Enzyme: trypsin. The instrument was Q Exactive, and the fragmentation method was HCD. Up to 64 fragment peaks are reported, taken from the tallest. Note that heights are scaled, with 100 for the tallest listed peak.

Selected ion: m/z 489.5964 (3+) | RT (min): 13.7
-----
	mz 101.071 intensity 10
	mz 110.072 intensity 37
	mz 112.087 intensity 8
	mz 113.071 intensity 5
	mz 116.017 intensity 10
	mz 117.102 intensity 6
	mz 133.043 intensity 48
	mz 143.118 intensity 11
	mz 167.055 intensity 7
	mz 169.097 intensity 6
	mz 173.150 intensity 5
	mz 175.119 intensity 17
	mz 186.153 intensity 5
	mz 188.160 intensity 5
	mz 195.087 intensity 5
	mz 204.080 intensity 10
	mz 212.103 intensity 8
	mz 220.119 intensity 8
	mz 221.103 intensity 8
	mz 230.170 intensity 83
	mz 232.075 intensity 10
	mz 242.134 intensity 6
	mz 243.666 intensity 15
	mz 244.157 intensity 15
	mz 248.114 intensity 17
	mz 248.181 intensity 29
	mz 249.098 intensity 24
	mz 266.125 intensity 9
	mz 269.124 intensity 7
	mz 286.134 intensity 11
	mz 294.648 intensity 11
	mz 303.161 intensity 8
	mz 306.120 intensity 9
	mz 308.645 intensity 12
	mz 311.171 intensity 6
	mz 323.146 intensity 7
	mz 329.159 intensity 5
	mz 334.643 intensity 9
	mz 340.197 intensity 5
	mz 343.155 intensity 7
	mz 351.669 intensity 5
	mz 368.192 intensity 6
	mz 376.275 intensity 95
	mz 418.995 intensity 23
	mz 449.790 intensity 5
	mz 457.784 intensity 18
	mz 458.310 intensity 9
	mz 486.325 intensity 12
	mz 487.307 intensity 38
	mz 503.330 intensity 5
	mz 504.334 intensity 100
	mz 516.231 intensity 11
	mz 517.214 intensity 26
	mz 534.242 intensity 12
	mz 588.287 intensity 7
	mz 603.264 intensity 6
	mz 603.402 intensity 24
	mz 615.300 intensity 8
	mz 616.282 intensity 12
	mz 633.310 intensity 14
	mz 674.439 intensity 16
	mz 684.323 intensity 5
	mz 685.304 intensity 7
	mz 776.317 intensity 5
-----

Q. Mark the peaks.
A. a1 101.07; H immonium 110.07; C(cam) immonium 133.04; int. HG 195.09; int. C[Carbamidomethyl]A-CO 204.08; int. PN 212.10; cleaved tag 230.17; int. C[Carbamidomethyl]A 232.08; y2-NH3++ 244.16; b2-H2O 248.11; b2-NH3 249.10; b2 266.13; int. GPN 269.12; b3-NH3 306.12; b6-NH3++ 308.65; int. PNV 311.17; b3 323.15; int. GPNV 368.19; y1 376.28; y2-H2O 486.33; y2-NH3 487.31; y2 504.33; b5-H2O 516.23; b5-NH3 517.21; b5 534.24; y3 603.40; b6-H2O 615.30; b6-NH3 616.28; b6 633.31; y4 674.44; b7-NH3 776.32

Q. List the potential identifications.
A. QHGPNVC[Carbamidomethyl]AVQK[TMT6plex]
Assignment confidence: confident
Other possibilities: nothing close

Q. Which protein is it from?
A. Transforming growth factor-beta-induced protein ig-h3 (TGFBI, Q15582), residues 43 to 53.

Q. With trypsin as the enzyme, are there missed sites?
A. No missed cleavages.

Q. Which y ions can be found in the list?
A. y1, y2, y3 and y4.